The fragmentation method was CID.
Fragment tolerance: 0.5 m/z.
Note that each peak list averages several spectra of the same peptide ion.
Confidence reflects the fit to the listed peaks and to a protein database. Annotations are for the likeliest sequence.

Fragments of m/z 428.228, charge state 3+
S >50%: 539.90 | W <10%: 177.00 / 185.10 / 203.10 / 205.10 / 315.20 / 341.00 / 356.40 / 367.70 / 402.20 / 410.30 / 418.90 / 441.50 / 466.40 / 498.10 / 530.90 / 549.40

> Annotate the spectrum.
466.40 y7++, 539.90 y8++, 205.10 b2

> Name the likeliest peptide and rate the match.
1. GFFRPEFLNR (99%)

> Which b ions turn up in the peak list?
b2.

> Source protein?
Heat shock protein 104 (hsp104, O94641), residues 766 to 775.

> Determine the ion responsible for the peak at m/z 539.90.
m/z 539.90 is y8++: the last 8 residues (FRPEFLNR), charge 2+.

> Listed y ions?
y7 and y8.